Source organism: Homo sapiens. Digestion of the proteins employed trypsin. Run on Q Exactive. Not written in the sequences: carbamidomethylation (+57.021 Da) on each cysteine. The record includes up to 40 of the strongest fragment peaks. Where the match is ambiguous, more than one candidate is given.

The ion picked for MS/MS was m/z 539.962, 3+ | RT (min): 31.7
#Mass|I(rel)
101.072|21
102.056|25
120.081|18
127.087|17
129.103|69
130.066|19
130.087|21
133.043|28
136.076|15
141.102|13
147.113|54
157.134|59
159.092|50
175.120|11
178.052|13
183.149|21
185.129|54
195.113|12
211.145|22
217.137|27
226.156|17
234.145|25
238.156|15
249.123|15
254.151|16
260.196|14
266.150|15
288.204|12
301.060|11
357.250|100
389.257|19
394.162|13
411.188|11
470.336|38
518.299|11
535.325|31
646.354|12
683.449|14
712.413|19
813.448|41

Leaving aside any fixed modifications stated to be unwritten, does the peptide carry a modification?
No modifications to list.

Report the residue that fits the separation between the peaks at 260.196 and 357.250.
The spacing comes out at 97.054. That corresponds to proline (P), residue mass 97.053.

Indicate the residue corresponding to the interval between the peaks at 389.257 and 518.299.
Gap: 129.042 | Match: glutamate (E) | Residue mass: 129.043

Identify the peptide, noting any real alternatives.
KFLEQECNVLPLK [99%]

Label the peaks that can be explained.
{"147.113": "y1 +K", "260.196": "y2 +L", "357.250": "y3 +P", "470.336": "y4 +L", "683.449": "y6 +NV", "389.257": "b3 +KFL", "518.299": "b4 +E", "646.354": "b5 +Q", "129.103": "y1-H2O", "130.087": "y1-NH3", "101.072": "Imm-Q", "102.056": "Imm-E", "120.081": "Imm-F", "133.043": "Imm-C(cam)"}

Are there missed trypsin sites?
The count is 1, after K1.